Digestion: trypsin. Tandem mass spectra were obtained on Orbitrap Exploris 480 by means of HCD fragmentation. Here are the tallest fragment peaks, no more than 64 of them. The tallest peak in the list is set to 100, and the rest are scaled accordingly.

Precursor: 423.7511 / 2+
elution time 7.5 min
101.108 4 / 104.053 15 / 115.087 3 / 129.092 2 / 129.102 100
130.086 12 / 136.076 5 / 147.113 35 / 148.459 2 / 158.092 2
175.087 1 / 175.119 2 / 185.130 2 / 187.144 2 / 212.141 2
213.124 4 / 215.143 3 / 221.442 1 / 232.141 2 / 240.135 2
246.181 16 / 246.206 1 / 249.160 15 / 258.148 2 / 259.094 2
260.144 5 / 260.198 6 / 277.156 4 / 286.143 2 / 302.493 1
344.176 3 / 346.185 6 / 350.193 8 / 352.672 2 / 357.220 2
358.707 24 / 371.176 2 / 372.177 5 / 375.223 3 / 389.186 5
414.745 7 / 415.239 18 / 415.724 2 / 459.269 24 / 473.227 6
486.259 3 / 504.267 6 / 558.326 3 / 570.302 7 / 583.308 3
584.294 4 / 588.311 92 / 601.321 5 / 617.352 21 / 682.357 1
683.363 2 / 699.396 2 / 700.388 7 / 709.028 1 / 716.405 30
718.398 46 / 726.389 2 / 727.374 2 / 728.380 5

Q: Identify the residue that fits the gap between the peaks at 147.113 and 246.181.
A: The peaks are 99.068 apart, matching valine (V) with residue mass 99.068.

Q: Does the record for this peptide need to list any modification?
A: No, none to report.

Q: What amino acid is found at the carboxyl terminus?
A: K (lysine).

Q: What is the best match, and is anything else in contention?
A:
- KTIEEVK 99%

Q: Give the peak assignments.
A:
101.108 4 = a1 / 104.053 15 = ? / 115.087 3 = ? / 129.092 2 = ? / 129.102 100 = y1-18
130.086 12 = y1-17 / 136.076 5 = ? / 147.113 35 = y1 / 148.459 2 = ? / 158.092 2 = ?
175.087 1 = ? / 175.119 2 = ? / 185.130 2 = ? / 187.144 2 = ? / 212.141 2 = b2-18
213.124 4 = b2-17 / 215.143 3 = ? / 221.442 1 = ? / 232.141 2 = ? / 240.135 2 = ?
246.181 16 = y2 / 246.206 1 = ? / 249.160 15 = ? / 258.148 2 = ? / 259.094 2 = ?
260.144 5 = ? / 260.198 6 = ? / 277.156 4 = ? / 286.143 2 = ? / 302.493 1 = ?
344.176 3 = ? / 346.185 6 = ? / 350.193 8 = ? / 352.672 2 = ? / 357.220 2 = ?
358.707 24 = ? / 371.176 2 = ? / 372.177 5 = int. IEE / 375.223 3 = y3 / 389.186 5 = ?
414.745 7 = p-18^2+ / 415.239 18 = p-17^2+ / 415.724 2 = ? / 459.269 24 = ? / 473.227 6 = int. TIEE
486.259 3 = y4-18 / 504.267 6 = y4 / 558.326 3 = ? / 570.302 7 = ? / 583.308 3 = b5-18
584.294 4 = b5-17 / 588.311 92 = ? / 601.321 5 = b5 / 617.352 21 = y5 / 682.357 1 = ?
683.363 2 = b6-17 / 699.396 2 = ? / 700.388 7 = b6 / 709.028 1 = ? / 716.405 30 = ?
718.398 46 = y6 / 726.389 2 = ? / 727.374 2 = ? / 728.380 5 = ?
Apparently also in the isolation window: MKELNGR [z=2] - y1 175.119, y2 232.141, b2 260.144, y3 346.185, b3 389.186, y4 459.269, y5 588.311, y6 716.405